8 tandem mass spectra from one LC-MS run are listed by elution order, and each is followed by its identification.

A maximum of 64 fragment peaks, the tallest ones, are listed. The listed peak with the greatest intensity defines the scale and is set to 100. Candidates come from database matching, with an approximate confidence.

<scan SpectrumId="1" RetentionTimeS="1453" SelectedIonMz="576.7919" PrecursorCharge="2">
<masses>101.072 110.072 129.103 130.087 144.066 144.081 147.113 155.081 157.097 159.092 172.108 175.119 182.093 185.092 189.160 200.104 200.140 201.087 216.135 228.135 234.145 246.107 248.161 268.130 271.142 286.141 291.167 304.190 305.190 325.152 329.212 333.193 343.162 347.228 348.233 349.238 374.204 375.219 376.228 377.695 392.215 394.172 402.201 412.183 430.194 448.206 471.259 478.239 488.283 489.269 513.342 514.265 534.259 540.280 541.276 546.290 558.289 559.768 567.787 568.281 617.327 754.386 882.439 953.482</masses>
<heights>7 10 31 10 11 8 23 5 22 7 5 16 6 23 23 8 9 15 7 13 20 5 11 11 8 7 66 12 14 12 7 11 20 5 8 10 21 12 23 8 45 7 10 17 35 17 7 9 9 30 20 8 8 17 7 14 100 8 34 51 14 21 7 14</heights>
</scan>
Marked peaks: 101.072 (a1), 110.072 (Imm-H), 172.108 (a2), 175.119 (y1), 182.093 (b2-H2O), 200.104 (b2), 271.142 (b3), 377.695 (y6++), 471.259 (y4-NH3), 488.283 (y4), 567.787 (precursor-H2O++), 568.281 (precursor-NH3++), 617.327 (y5), 754.386 (y6), 882.439 (y7), 953.482 (y8)
Peptide call: QAAQHELAER [0.99]

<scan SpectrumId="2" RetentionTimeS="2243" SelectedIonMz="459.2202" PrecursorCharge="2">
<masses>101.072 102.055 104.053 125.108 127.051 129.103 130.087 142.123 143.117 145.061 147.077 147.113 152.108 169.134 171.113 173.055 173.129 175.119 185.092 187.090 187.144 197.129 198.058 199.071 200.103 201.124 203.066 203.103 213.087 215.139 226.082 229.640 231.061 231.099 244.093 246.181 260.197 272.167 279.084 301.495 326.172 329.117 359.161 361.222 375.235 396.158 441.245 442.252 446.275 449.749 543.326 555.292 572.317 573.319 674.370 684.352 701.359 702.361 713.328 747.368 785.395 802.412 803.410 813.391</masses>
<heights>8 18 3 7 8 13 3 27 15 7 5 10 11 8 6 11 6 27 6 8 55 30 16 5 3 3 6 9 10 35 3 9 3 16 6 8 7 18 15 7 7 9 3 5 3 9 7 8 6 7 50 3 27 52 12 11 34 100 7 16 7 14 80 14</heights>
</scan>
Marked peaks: 145.061 (a2), 173.055 (b2), 175.119 (y1), 272.167 (y5++), 375.235 (y3), 446.275 (y4), 543.326 (y5)
Peptide call: GDSDPASLR [0.90]

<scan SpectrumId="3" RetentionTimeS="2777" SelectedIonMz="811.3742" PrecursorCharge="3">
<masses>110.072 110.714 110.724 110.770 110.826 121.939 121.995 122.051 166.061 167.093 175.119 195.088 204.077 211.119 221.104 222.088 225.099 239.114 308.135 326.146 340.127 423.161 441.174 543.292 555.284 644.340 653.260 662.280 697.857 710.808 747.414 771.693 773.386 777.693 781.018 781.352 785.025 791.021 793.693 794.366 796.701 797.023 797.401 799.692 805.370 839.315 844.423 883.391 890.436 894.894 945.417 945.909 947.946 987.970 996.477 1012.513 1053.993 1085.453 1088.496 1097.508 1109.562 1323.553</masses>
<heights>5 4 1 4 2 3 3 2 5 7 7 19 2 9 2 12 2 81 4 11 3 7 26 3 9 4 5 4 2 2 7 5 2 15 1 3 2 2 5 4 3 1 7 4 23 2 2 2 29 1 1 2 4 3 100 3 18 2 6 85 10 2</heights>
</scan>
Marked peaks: 110.072 (Imm-H), 175.119 (y1), 211.119 (a2), 221.104 (b2-H2O), 225.099 (internal HS), 239.114 (b2), 308.135 (b3-H2O), 326.146 (b3), 340.127 (internal HSD), 423.161 (b4-H2O), 441.174 (b4), 543.292 (y5), 555.284 (y11++), 644.340 (y6), 653.260 (b6), 662.280 (b12++), 697.857 (y13++), 710.808 (b13++), 773.386 (y7), 777.693 (y22+++), 797.401 (y15++), 805.370 (precursor-H2O+++), 839.315 (b8), 844.423 (y8), 890.436 (y17++), 894.894 (b17++), 945.417 (b18++), 947.946 (y18++), 987.970 (y19-NH3++), 996.477 (y19++), 1012.513 (y10), 1053.993 (y20++), 1088.496 (y21-H2O++), 1097.508 (y21++), 1109.562 (y11), 1323.553 (b12)
Peptide call: THSDPDGEAQREPPAAETPAAER [0.99]

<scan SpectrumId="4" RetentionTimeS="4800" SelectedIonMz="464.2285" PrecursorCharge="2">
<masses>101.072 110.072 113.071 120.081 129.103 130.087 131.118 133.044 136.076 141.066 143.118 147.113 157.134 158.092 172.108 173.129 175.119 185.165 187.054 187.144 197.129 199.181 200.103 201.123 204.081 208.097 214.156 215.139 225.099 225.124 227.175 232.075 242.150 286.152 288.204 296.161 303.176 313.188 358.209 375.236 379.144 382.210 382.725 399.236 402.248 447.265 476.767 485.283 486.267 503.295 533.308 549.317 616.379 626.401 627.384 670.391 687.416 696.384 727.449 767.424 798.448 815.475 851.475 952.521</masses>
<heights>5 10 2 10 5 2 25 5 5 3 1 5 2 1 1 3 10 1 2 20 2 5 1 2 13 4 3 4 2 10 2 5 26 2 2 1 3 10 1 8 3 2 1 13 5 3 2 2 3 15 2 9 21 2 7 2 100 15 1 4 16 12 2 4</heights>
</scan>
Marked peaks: 101.072 (Imm-Q), 120.081 (Imm-F), 133.044 (a1), 158.092 (y1-NH3), 175.119 (y1), 204.081 (a2), 232.075 (b2), 286.152 (y2-NH3), 303.176 (y2), 379.144 (b3), 402.248 (y3), 549.317 (y4), 696.384 (y5), 767.424 (y6)
Peptide call: C[Carbamidomethyl]AFFVQR [0.99]

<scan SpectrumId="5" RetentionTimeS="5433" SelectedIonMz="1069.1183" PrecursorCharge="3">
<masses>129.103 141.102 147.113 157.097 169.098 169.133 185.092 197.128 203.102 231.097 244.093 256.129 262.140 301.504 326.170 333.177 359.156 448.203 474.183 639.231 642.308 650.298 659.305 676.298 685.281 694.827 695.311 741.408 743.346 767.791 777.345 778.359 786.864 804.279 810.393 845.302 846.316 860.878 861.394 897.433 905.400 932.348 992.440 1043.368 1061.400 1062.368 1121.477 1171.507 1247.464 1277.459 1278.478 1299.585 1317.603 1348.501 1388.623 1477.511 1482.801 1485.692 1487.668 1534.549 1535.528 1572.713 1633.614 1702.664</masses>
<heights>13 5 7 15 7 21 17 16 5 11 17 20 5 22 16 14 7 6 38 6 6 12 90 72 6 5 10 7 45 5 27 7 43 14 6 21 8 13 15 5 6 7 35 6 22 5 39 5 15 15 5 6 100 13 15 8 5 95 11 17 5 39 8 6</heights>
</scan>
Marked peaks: 129.103 (y1-H2O), 141.102 (internal PA-CO), 147.113 (y1), 157.097 (internal GV), 169.098 (internal PA), 169.133 (internal PV-CO), 185.092 (internal SP), 197.128 (internal PV), 203.102 (a2), 231.097 (b2), 244.093 (internal QD), 256.129 (internal SPA), 262.140 (y2), 326.170 (internal PVE), 333.177 (y3), 359.156 (b3), 448.203 (y4), 474.183 (b4), 642.308 (internal PVESQT), 650.298 (y12-H2O++), 659.305 (y12++), 676.298 (y6), 685.281 (b6), 694.827 (y13++), 743.346 (y14++), 777.345 (y7), 778.359 (y15-NH3++), 786.864 (y15++), 845.302 (b7), 905.400 (y8), 932.348 (b8), 992.440 (y9), 1043.368 (b9-H2O), 1061.400 (b9), 1121.477 (y10), 1277.459 (b11), 1299.585 (y12-H2O), 1317.603 (y12), 1348.501 (b12), 1388.623 (y13), 1485.692 (y14), 1534.549 (b14), 1572.713 (y15), 1633.614 (b15), 1702.664 (b16-H2O)
Peptide call: TEQDPNC[Carbamidomethyl]SETDAEGVSPAPVESQTPMDADK [0.99]

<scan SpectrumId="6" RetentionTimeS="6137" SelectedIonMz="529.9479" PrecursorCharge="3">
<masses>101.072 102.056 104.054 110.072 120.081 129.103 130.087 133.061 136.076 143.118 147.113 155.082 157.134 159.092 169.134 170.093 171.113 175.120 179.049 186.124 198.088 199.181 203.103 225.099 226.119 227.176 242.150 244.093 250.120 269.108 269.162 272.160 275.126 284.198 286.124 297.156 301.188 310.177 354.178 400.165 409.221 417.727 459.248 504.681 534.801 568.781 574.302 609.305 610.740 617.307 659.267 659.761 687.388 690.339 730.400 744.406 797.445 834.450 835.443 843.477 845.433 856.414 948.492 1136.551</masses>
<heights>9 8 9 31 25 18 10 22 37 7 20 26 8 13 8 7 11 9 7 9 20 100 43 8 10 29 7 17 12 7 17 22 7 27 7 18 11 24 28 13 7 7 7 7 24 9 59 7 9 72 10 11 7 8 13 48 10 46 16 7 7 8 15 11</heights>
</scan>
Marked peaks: 101.072 (a2), 104.054 (Imm-M), 110.072 (Imm-H), 120.081 (Imm-F), 175.120 (y1), 242.150 (b3), 409.221 (y3), 730.400 (y6), 843.477 (y7)
Peptide call: AGLIM[Oxidation]DQILHAFSR [0.90]

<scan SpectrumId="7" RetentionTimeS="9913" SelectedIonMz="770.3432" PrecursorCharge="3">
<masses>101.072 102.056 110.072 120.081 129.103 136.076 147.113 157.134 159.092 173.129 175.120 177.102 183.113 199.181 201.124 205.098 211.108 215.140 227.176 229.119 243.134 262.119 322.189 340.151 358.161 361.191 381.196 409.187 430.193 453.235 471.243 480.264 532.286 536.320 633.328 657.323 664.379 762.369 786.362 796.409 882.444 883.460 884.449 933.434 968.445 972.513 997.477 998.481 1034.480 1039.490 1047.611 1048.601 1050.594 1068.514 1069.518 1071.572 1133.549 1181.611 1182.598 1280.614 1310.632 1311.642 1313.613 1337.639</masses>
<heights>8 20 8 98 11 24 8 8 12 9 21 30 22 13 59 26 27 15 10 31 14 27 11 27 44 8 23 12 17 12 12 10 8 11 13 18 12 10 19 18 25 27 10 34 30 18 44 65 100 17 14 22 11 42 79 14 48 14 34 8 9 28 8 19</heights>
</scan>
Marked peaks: 102.056 (Imm-E), 120.081 (Imm-F), 136.076 (Imm-Y), 175.120 (y1), 532.286 (y5), 633.328 (y6), 796.409 (y7), 968.445 (y9), 1039.490 (y10)
Peptide call: NSDESC[Carbamidomethyl]LAVFFAGDYTTANAR [0.90]

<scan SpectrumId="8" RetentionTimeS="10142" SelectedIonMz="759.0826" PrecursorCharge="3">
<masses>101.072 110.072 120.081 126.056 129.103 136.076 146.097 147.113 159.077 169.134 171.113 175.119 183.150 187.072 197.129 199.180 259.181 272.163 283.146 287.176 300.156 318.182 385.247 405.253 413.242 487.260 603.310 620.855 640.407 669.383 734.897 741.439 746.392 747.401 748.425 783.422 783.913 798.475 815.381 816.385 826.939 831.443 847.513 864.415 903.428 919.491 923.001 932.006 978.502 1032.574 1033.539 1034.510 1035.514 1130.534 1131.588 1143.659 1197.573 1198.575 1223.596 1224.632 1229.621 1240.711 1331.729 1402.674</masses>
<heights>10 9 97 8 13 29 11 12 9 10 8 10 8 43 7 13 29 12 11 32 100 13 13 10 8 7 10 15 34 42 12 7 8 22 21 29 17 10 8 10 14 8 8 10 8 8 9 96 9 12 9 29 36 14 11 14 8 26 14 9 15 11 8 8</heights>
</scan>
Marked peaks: 110.072 (Imm-H), 120.081 (Imm-F), 129.103 (y1-H2O), 147.113 (y1), 159.077 (a2), 187.072 (b2), 272.163 (a3), 300.156 (b3), 385.247 (a4), 413.242 (b4), 640.407 (y6), 734.897 (y14++), 783.422 (y15++), 798.475 (y8), 826.939 (y16++), 923.001 (y18-H2O++), 932.006 (y18++), 1032.574 (y10), 1331.729 (y13)
Peptide call: GELIPISPHAEVSFGTPPSVLK [0.99]

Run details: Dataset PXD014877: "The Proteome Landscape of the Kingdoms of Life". The sample: organism: Gallus gallus; fraction: high-pH fraction 7. Digestion protease: trypsin. Acquisition: HCD on Q Exactive.